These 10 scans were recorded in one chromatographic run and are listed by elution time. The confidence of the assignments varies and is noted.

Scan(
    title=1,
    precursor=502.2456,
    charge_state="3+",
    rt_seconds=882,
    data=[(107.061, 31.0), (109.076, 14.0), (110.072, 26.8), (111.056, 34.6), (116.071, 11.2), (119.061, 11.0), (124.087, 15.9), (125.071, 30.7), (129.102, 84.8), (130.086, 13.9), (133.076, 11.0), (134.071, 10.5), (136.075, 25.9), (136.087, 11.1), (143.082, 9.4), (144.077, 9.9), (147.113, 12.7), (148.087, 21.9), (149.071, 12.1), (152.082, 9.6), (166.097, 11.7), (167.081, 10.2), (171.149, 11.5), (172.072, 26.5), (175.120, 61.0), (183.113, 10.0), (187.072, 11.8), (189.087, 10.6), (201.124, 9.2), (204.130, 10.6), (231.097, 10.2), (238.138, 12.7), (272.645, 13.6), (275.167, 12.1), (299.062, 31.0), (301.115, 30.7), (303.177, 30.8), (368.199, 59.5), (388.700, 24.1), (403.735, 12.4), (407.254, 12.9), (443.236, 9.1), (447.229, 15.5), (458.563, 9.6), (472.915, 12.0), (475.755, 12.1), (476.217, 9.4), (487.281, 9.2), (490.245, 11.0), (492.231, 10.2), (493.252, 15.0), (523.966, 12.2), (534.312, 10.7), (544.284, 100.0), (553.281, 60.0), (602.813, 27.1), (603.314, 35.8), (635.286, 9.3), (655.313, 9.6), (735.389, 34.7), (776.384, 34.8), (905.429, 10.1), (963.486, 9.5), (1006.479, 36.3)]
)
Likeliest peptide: NGEVVTESQ[Deamidated]KEQR
Estimated confidence: 0.90
Lower-ranked matches: NGEVVTESQKEQ[Deamidated]R [0.05]
Calculated mass: 1503.7165 Da | Source protein: Peripherin (PRPH, P41219) | Taxon: Homo sapiens | Neutral mass: 1503.715 Da
Identified fragments for the leading candidate: 144.08 a2, 172.07 b2, 175.12 y1, 301.12 b3, 303.18 y2, 388.70 y6++, 553.28 y9++, 602.81 y10++, 603.31 y10++ isotope, 776.38 y6, 905.43 y7, 1006.48 y8

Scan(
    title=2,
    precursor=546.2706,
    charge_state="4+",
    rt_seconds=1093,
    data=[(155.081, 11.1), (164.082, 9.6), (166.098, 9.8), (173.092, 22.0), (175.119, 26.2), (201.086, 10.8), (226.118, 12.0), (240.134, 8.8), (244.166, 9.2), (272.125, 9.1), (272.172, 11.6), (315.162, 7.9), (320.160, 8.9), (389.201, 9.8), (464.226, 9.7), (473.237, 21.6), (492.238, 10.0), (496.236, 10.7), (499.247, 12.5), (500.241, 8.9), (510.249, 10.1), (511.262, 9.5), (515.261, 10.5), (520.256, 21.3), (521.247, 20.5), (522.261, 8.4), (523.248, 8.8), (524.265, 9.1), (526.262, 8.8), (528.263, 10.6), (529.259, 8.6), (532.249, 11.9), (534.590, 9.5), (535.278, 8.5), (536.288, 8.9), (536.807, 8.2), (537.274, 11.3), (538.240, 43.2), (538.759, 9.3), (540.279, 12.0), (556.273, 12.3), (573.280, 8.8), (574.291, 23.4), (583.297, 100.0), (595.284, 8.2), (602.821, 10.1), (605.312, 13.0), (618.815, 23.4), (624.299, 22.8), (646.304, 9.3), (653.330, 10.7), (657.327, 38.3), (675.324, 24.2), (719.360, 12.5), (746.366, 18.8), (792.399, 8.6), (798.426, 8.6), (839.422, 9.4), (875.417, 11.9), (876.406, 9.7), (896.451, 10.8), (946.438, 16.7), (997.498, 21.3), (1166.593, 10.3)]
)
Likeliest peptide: KGEGTTTAEAAPATGSKPD[Dehydrated]EPGK
Estimated confidence: 0.55
Lower-ranked matches: KGEGTTTAEAAPATGSKPDE[Dehydrated]PGK [0.25]
Source protein: Neuromodulin (GAP43, P17677) | Taxon: Homo sapiens | Neutral mass: 2181.053 Da
Identified fragments for the leading candidate: 155.08 internal PG, 173.09 internal TA, 201.09 internal AE, 240.13 internal AAP, 272.13 internal AEA, 315.16 b3, 389.20 y12+++, 473.24 b5, 499.25 y10++, 500.24 b11-H2O++, 520.26 b17+++, 526.26 y11-NH3++, 556.27 b6-H2O, 574.29 b6, 583.30 y12++, 618.82 y13++, 624.30 y6, 657.33 b7-H2O, 675.32 b7, 746.37 b8, 839.42 y8, 875.42 b9, 896.45 y9, 946.44 b10, 997.50 y10

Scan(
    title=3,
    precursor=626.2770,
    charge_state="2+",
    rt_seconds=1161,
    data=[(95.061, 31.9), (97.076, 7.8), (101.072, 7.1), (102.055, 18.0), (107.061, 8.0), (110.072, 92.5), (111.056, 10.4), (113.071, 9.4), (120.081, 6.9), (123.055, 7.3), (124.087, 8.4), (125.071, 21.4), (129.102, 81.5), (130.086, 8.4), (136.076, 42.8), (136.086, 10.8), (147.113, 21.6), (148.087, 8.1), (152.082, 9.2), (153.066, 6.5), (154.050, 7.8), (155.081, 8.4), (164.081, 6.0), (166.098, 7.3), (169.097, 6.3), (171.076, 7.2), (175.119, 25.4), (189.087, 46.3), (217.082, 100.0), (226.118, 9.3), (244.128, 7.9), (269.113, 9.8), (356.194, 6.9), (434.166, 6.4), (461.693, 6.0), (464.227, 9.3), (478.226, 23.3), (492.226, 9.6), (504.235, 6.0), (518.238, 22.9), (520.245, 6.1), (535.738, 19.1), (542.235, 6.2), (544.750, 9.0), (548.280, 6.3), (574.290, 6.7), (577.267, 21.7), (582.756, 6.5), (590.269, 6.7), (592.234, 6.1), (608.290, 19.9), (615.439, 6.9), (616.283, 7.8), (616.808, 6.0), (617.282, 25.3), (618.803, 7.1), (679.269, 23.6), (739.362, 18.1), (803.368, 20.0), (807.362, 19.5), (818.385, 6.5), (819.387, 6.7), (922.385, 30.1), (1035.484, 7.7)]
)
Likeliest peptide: SELDKSSAHS[Formyl]Y
Estimated confidence: 0.80
Neutral mass: 1250.539 Da
Identified fragments: 102.06 immonium E, 110.07 immonium H, 136.08 immonium Y, 189.09 a2, 217.08 b2, 244.13 internal DK, 434.17 y3, 461.69 y8++, 478.23 b9++, 518.24 y9++, 535.74 b10++, 582.76 y10++, 592.23 y5, 679.27 y6, 807.36 y7, 818.39 b8, 819.39 b8 isotope, 922.39 y8, 1035.48 y9

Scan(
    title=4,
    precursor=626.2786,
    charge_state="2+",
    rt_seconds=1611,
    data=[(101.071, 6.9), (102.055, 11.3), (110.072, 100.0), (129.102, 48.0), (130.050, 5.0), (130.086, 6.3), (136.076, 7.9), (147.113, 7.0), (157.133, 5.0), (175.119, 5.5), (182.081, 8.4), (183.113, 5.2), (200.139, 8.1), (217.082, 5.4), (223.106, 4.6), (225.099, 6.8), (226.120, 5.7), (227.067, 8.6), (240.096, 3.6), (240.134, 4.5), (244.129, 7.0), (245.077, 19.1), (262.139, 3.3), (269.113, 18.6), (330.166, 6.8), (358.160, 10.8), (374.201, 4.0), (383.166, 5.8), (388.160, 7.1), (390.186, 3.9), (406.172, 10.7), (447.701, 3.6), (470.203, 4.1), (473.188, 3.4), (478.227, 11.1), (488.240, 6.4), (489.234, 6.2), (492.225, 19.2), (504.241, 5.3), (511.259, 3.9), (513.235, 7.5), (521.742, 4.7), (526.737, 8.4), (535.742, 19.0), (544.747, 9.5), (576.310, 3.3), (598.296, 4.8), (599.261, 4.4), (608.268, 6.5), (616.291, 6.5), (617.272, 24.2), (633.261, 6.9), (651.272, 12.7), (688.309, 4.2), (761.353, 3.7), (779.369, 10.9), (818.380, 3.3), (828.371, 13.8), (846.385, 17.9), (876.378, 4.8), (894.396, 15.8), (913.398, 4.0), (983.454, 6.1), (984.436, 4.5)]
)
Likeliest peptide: [Formyl]-SELDKSSAHSY
Estimated confidence: 0.80
Lower-ranked matches: S[Formyl]ELDKSSAHSY [0.10]
Source protein: Peripherin (PRPH, P41219) | Taxon: Homo sapiens | Neutral mass: 1250.543 Da
Identified fragments for the leading candidate: 102.06 immonium E, 110.07 immonium H, 136.08 immonium Y, 182.08 y1, 217.08 a2, 225.10 internal HS, 227.07 b2-H2O, 244.13 internal DK, 245.08 b2, 269.11 y2, 330.17 a3, 358.16 b3, 374.20 internal KSSA, 383.17 internal SSAH, 388.16 y3-H2O, 390.19 y7++, 406.17 y3, 447.70 y8++, 473.19 b4, 492.23 b9++, 504.24 y9++, 526.74 b10-H2O++, 535.74 b10++, 617.27 parent-H2O++, 633.26 y6-H2O, 651.27 y6, 688.31 b6, 761.35 y7-H2O, 779.37 y7, 828.37 b8-H2O, 846.39 b8, 876.38 y8-H2O, 894.40 y8

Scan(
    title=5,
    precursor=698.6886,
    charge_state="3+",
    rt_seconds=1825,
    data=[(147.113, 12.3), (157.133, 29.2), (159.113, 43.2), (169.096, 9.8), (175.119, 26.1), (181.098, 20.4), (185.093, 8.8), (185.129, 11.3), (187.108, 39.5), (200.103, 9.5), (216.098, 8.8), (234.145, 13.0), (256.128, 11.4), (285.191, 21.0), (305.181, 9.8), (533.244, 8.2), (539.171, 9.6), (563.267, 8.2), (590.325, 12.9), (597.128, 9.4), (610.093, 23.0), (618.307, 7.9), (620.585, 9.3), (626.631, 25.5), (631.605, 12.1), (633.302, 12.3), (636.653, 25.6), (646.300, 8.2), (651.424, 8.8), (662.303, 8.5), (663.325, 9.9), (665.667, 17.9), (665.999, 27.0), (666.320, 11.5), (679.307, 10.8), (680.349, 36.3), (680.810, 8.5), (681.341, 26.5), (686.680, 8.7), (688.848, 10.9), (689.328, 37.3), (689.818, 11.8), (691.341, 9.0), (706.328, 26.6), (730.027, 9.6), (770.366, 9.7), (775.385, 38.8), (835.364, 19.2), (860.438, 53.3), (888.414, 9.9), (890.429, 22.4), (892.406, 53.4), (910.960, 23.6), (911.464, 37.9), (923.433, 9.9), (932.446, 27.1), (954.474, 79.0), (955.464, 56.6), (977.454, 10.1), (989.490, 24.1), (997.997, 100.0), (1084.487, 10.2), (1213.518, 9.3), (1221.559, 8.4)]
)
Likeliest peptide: VSSTGLSLKKEEEE[Methyl]EEASK
Estimated confidence: 0.75
Lower-ranked matches: VSSTGLSLKKEEEEEE[Methyl]ASK [0.05]; VSSTGLSLKKEEEEE[Methyl]EASK [0.05]
Source protein: Alpha-internexin (INA, Q16352) | Taxon: Homo sapiens | Neutral mass: 2093.044 Da
Identified fragments for the leading candidate: 147.11 y1, 159.11 a2, 169.10 b2-H2O, 187.11 b2, 234.15 y2, 256.13 b3-H2O, 305.18 y3, 563.27 y5, 636.65 y17+++, 665.67 y18+++, 666.00 y18+++ isotope, 666.32 y11-H2O++, 706.33 y6, 775.39 y13++, 835.36 y7, 860.44 y15++, 910.96 y16++, 911.46 y16++ isotope, 954.47 y17++, 989.49 y18-NH3++, 998.00 y18++, 1221.56 y10

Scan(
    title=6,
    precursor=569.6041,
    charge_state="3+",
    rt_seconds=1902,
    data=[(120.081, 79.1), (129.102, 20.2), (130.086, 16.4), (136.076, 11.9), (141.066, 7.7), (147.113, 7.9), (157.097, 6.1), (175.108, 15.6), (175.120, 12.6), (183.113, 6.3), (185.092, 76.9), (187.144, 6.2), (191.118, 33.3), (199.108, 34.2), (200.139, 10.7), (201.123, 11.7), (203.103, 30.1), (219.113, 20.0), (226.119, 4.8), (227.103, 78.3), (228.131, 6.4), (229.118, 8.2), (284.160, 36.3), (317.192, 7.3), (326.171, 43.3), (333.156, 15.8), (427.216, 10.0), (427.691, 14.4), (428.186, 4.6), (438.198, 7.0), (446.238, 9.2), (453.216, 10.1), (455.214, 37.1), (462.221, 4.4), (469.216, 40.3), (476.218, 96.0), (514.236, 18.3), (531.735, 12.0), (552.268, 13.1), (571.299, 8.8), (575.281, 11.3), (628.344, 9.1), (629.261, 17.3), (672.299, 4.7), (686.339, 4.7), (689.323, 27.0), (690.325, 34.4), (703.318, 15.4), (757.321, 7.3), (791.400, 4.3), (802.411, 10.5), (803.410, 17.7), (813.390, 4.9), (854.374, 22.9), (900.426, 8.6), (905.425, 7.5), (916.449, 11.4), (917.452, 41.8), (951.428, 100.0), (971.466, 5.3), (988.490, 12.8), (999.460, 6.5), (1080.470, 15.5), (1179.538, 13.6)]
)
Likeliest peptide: TTVPEVEPPQDS[Formyl]HSR
Estimated confidence: 0.45
Lower-ranked matches: TTVPEVEPPQDSHS[Formyl]R [0.45]
Source protein: Peripherin (PRPH, P41219) | Taxon: Homo sapiens | Neutral mass: 1705.790 Da
Identified fragments for the leading candidate: 175.11 a2, 175.12 y1, 185.09 b2-H2O, 203.10 b2, 284.16 b3-H2O, 326.17 internal VPE, 427.22 internal TVPE, 427.69 y7++, 438.20 internal PPQD, 455.21 internal PEVE, 469.22 y12+++, 476.22 y8++, 514.24 y4, 531.74 y9-H2O++, 552.27 internal PEVEP, 629.26 y5, 703.32 y12++, 757.32 y6, 854.37 y7, 951.43 y8, 1080.47 y9, 1179.54 y10

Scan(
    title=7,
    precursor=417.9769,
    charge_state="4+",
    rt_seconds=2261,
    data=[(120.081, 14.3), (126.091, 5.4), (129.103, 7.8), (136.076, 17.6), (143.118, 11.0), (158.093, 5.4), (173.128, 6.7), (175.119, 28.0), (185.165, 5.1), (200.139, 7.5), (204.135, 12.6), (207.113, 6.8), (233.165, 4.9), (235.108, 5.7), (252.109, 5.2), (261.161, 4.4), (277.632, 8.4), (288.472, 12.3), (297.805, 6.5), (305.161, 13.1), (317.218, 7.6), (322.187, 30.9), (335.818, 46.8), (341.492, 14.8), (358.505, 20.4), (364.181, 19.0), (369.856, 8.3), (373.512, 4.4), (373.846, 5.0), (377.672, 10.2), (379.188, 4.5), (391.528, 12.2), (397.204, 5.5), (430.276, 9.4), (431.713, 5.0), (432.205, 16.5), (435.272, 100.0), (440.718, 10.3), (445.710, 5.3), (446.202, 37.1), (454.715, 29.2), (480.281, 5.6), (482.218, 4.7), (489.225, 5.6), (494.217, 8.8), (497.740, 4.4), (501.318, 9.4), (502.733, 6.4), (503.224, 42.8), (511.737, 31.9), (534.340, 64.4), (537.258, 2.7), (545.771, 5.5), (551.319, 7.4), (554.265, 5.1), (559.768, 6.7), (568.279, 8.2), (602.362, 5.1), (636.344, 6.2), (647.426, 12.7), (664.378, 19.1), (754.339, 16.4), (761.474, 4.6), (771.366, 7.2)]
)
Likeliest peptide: [Acetyl]-KREDAEHNLVLFR
Estimated confidence: 0.55
Neutral mass: 1667.878 Da
Identified fragments: 120.08 immonium F, 143.12 a1, 158.09 y1-NH3, 175.12 y1, 233.17 internal LF-CO, 252.11 internal HN, 261.16 internal LF, 277.63 b4-NH3++, 305.16 y2-NH3, 322.19 y2, 341.49 b8+++, 377.67 b6-NH3++, 379.19 b9+++, 435.27 y3, 445.71 b7-H2O++, 446.20 b7-NH3++, 454.72 b7++, 502.73 b8-H2O++, 503.22 b8-NH3++, 511.74 b8++, 534.34 y4, 559.77 b9-NH3++, 568.28 b9++, 647.43 y5, 754.34 b6-NH3, 761.47 y6, 771.37 b6

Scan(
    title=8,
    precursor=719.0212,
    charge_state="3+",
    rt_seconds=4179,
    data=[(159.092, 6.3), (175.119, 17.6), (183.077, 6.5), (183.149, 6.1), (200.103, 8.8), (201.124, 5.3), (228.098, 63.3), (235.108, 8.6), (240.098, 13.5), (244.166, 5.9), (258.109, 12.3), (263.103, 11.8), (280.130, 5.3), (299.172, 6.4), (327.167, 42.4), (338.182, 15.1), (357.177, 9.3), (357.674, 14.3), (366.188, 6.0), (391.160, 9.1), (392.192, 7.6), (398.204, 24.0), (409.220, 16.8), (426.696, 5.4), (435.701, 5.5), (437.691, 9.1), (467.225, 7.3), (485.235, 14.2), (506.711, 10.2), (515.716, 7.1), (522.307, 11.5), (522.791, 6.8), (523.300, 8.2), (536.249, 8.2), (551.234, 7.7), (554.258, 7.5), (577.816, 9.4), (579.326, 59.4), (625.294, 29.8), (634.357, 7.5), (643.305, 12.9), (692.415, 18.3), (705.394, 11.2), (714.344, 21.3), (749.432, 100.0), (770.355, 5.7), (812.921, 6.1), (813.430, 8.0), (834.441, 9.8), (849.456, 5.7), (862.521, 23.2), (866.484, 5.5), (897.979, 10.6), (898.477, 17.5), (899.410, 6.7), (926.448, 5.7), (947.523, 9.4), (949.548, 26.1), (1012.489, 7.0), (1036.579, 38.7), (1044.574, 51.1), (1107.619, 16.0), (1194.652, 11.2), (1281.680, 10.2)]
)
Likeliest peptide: [Delta:H(2)C(2)]-SNVASSAAC[Carbamidomethyl]SSASSLGLGLAYR
Estimated confidence: 0.85
Calculated mass: 2154.0375 Da | Source protein: Alpha-internexin (INA, Q16352) | Taxon: Homo sapiens | Neutral mass: 2154.042 Da
Identified fragments: 175.12 y1, 200.10 a2, 201.12 internal SL, 228.10 b2, 235.11 internal AY, 299.17 a3, 327.17 b3, 338.18 y2, 392.19 y3-NH3, 398.20 b4, 409.22 y3, 467.23 b5-H2O, 485.24 b5, 522.31 y4, 554.26 b6-H2O, 579.33 y5, 625.29 b7-H2O, 643.31 b7, 692.42 y6, 714.34 b8, 749.43 y7, 862.52 y8, 949.55 y9, 1036.58 y10, 1107.62 y11, 1194.65 y12, 1281.68 y13

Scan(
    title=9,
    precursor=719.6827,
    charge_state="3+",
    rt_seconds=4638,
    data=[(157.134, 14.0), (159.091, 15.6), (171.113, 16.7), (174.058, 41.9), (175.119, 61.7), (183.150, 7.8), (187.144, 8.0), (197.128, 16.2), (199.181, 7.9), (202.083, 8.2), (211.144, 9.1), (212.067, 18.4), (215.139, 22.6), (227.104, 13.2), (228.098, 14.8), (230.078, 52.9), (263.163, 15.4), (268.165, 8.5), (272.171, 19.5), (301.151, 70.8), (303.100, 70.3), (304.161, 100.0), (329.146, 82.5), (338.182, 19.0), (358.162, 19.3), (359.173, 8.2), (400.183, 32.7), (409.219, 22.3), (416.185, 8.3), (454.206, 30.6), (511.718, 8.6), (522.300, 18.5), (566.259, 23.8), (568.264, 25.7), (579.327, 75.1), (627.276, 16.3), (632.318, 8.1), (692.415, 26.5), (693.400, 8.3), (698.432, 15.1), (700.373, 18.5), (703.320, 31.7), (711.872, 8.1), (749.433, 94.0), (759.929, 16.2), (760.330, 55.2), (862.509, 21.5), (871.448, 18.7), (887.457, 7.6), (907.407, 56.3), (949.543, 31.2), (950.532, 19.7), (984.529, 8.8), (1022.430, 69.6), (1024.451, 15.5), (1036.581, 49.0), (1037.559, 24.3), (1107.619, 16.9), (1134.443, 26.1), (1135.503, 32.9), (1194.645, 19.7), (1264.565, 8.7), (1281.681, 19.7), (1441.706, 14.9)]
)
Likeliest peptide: [Formyl]-SNVASSAAC[Carbamidomethyl]SSASSLGLGLAYR
Estimated confidence: 0.75
Lower-ranked matches: S[Formyl]NVASSAAC[Carbamidomethyl]SSASSLGLGLAYR [0.15]
Source protein: Alpha-internexin (INA, Q16352) | Taxon: Homo sapiens | Neutral mass: 2156.026 Da
Identified fragments for the leading candidate: 171.11 internal VA, 175.12 y1, 202.08 a2, 212.07 b2-H2O, 230.08 b2, 301.15 a3, 329.15 b3, 338.18 y2, 400.18 b4, 409.22 y3, 522.30 y4, 579.33 y5, 627.28 b7-H2O, 692.42 y6, 749.43 y7, 862.51 y8, 949.54 y9, 1036.58 y10, 1107.62 y11, 1194.65 y12, 1281.68 y13, 1441.71 y14

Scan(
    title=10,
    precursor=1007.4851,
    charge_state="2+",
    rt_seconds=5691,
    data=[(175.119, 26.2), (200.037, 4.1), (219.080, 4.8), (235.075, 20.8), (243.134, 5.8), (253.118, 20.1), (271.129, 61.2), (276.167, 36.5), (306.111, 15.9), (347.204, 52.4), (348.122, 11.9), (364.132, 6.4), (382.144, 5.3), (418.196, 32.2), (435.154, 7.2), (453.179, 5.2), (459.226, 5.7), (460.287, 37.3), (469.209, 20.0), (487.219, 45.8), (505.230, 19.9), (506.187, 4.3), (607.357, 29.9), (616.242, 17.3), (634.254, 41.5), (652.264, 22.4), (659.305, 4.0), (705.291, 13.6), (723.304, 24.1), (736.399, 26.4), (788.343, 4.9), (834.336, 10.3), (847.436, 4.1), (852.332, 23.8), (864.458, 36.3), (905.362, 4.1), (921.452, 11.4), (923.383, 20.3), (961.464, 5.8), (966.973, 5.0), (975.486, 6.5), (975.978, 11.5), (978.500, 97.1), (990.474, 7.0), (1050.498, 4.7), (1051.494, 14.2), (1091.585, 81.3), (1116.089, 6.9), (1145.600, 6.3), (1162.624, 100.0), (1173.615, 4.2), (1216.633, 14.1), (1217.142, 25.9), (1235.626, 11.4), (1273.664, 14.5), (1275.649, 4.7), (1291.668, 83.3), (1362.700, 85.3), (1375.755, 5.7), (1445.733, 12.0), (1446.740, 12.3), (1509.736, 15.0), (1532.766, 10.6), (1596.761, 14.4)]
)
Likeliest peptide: [Acetyl]-LDFSM[Oxidation]AEALNQEFLATR
Estimated confidence: 0.85
Calculated mass: 2012.9513 Da | Neutral mass: 2012.956 Da
Identified fragments: 175.12 y1, 219.08 internal M[Oxidation]A, 235.08 internal SM[Oxidation], 243.13 a2, 253.12 b2-H2O, 271.13 b2, 276.17 y2, 306.11 internal SM[Oxidation]A, 347.20 y3, 348.12 internal M[Oxidation]AE, 364.13 internal FSM[Oxidation]-H2O, 382.14 internal FSM[Oxidation], 418.20 b3, 435.15 internal SM[Oxidation]AE, 453.18 internal FSM[Oxidation]A, 460.29 y4, 487.22 b4-H2O, 505.23 b4, 607.36 y5, 634.25 b5-H2O, 652.26 b5, 659.31 b6-CH4SO, 705.29 b6-H2O, 723.30 b6, 736.40 y6, 788.34 b7-CH4SO, 834.34 b7-H2O, 847.44 y7-NH3, 864.46 y7, 923.38 b8, 975.49 parent-CH4SO++, 978.50 y8, 1091.59 y9, 1145.60 y10-NH3, 1162.62 y10, 1273.66 y11-H2O, 1291.67 y11, 1362.70 y12, 1445.73 y13-CH4SO, 1446.74 y13-CH4SO isotope, 1509.74 y13, 1532.77 y14-CH4SO, 1596.76 y14

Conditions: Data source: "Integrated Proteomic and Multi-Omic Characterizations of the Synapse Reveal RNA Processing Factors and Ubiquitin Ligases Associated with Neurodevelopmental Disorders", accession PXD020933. Species in the dataset: Homo sapiens and Mus musculus. Conditions of this sample: strain: hiPSC-derived induced neurons; material: induced neurons; time: 3 weeks; extract: postsynaptic density fraction. Proteolytic enzyme: trypsin. The mass spectrometer used was Q Exactive, with HCD as the fragmentation method.